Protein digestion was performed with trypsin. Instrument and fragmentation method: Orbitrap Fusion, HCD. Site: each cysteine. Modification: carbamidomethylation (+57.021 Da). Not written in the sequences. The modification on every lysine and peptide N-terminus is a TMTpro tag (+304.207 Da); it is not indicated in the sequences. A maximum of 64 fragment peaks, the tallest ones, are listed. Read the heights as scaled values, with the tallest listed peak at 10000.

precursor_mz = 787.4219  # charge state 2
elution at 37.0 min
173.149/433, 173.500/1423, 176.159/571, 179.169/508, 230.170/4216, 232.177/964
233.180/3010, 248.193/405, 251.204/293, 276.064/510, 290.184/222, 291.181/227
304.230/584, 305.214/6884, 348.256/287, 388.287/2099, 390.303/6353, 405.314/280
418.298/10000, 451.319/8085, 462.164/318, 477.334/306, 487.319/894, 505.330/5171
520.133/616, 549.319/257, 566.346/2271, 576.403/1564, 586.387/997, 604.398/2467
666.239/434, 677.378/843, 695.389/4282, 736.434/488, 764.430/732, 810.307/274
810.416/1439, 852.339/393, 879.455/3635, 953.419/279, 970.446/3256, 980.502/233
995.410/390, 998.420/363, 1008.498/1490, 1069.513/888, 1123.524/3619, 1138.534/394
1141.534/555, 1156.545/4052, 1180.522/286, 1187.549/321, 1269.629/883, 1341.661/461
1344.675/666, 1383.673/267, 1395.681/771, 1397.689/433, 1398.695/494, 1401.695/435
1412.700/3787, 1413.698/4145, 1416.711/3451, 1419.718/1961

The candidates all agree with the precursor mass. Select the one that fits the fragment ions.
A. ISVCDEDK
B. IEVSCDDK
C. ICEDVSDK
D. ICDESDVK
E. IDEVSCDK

Option A. Series b and y, matched ions: 14 for A, 6 for B, 6 for C, 4 for D and 6 for E.

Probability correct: 0.99
Ions assigned: 276.064: internal-CD, 305.214: tag ion, 390.303: a1, 418.298: b1, 451.319: y1, 462.164: internal-SVCD, 477.334: a2, 487.319: b2-18, 505.330: b2, 520.133: internal-CDED, 549.319: y2-17, 566.346: y2, 576.403: a3, 586.387: b3-18, 604.398: b3, 677.378: y3-18, 695.389: y3, 736.434: a4, 764.430: b4, 810.416: y4, 879.455: b5, 953.419: y5-17, 970.446: y5, 980.502: a6, 1008.498: b6, 1069.513: y6, 1123.524: b7, 1138.534: y7-18, 1156.545: y7